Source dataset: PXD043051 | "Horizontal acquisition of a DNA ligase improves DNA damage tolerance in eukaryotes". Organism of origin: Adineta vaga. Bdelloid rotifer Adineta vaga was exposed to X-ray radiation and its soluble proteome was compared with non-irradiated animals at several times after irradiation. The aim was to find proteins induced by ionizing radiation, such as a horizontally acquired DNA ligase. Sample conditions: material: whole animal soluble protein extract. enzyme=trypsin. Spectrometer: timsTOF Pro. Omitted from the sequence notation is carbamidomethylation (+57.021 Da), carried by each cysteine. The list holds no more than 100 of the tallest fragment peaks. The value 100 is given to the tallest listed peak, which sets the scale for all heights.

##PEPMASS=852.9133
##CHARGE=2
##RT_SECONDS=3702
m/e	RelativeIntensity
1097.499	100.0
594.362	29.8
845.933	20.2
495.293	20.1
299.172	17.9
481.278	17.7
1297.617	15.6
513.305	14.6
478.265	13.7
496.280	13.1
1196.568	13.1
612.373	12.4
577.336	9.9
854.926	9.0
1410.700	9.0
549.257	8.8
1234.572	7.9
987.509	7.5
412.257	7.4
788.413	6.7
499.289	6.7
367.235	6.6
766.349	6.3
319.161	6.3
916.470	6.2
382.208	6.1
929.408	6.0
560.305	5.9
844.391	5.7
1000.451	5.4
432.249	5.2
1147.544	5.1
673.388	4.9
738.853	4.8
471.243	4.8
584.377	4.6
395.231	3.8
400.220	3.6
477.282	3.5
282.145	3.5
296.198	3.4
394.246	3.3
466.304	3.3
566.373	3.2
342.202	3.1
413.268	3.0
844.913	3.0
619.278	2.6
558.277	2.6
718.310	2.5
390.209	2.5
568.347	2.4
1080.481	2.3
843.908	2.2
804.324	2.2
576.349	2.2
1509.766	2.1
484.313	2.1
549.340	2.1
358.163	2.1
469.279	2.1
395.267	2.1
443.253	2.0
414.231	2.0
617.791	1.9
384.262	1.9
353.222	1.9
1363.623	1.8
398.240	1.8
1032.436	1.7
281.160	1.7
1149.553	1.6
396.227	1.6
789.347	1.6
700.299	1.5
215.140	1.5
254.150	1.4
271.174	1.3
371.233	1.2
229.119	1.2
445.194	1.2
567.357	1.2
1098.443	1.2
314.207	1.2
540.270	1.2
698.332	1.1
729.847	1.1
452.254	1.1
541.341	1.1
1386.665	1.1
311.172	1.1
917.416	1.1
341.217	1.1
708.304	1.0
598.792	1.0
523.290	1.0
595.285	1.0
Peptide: IDLESCAQDLQIGDK, 99%
Modifications: only the fixed ones
Calculated mass: 1703.8036 Da
Precursor mass error: +4.9 ppm
Matched intensity: 18%
Observed mass: 1703.812 Da
Residues whose order the peaks leave open: I1-D2, G13-K15
Ions assigned: 1234.57 y11, 987.51 y9, 788.41 y7, 319.16 y3, 916.47 y8, 560.31 y5, 844.39 precursor-NH3++, 432.25 y4, 1147.54 y10, 673.39 y6, 738.85 y13++, 471.24 b4, 342.20 b3, 558.28 b5, 718.31 b6, 843.91 precursor-H2O++, 443.25 a4, 414.23 y4-H2O, 617.79 y11++, 1363.62 y12, 1032.44 b9, 789.35 b7, 700.30 b6-H2O, 229.12 b2, 314.21 a3, 540.27 b5-H2O, 729.85 y13-H2O++, 1386.67 b12, 917.42 b8